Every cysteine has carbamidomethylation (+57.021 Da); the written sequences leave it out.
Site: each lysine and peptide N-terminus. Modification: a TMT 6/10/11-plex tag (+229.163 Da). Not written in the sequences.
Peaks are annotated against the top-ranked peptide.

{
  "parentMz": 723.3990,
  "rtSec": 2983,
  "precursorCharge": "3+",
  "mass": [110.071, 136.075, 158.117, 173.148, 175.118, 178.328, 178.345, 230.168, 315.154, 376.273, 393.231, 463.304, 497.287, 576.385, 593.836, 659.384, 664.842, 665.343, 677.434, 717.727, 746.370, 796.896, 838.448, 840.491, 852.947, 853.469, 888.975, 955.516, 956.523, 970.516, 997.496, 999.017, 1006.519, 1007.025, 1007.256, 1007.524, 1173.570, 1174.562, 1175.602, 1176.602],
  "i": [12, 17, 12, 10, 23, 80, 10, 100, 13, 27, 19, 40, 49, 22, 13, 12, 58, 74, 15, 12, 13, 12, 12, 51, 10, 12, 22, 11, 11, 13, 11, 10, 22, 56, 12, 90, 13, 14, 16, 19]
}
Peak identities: 136.075 (Y immonium); 230.168 (whole tag); 376.273 (y1); 393.231 (b1); 463.304 (y2); 497.287 (b5^2+); 576.385 (y3); 664.842 (b8^2+); 665.343 (b8^2+ iso1); 677.434 (y4); 717.727 (parent-NH3^3+); 746.370 (b9^2+); 796.896 (b10^2+); 840.491 (y5); 852.947 (y11^2+); 955.516 (y6); 956.523 (y6 iso1); 1175.602 (y8); 1176.602 (y8 iso1)
Peptide: YAGKDGYN(deam)YTLSK [99%]
PTMs: deamidation on N8

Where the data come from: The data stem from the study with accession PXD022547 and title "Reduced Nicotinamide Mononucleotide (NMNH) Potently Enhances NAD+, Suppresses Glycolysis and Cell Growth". Species sampled: Homo sapiens. Recorded for this sample: material: cultured cells. Digest: trypsin. Mass spectrometer: Orbitrap Fusion Lumos. Fragmentation method: HCD.